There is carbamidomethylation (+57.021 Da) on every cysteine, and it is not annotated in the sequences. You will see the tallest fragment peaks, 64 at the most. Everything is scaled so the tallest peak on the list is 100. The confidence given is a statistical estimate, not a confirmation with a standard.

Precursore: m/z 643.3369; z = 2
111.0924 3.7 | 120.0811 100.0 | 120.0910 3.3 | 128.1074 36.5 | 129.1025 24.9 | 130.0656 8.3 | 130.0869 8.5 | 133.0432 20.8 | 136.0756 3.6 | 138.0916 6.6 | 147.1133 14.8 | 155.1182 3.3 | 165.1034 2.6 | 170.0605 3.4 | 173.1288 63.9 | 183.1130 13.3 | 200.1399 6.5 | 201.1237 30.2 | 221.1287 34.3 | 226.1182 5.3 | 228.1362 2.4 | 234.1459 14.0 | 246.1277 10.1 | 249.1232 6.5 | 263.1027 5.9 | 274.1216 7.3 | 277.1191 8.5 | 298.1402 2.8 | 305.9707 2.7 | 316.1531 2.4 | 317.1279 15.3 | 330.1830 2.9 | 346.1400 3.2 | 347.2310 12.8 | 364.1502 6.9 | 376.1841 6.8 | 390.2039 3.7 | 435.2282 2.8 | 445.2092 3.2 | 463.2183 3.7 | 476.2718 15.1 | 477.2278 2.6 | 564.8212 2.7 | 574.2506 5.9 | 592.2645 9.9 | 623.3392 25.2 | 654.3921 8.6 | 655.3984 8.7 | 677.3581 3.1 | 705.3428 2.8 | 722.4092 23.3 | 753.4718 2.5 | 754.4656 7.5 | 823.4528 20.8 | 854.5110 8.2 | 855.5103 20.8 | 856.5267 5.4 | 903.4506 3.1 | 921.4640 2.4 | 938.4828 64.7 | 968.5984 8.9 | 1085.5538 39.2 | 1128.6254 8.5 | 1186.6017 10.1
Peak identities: y1 at 147.1133, y2 at 234.1459, y3 at 347.2310, y4 at 476.2718, y5 at 623.3392, y6 at 722.4092, y7 at 823.4528, y8 at 938.4828, y9 at 1085.5538, y10 at 1186.6017, b2 at 201.1237, b4 at 463.2183, y1-H2O at 129.1025, y1-NH3 at 130.0869, y8-NH3 at 921.4640, b2-H2O at 183.1130, b3-H2O at 330.1830, b4-H2O at 445.2092, a2 at 173.1288, int TF-CO at 221.1287, int TF at 249.1232, int FD at 263.1027, int FE at 277.1191, int DTV-H2O at 298.1402, int DTV at 316.1531, int TFD-H2O at 346.1400, int TFD at 364.1502, int VFE at 376.1841, int FEL at 390.2039, imm F at 120.0811
Proposed peptide: VTFDTVFELSK
Confidence: near certain
Calculated mass: 1284.6602 Da; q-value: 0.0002; Order not fixed by the main ion series: none

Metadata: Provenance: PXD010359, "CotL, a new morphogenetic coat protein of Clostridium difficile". The sample was taken from Clostridioides difficile 630. Sample details: strain: 630; material: spores; extract: total spore proteins, urea 8 M. Enzymatic digestion was performed using trypsin. Instrument and fragmentation method: Q Exactive HF, HCD.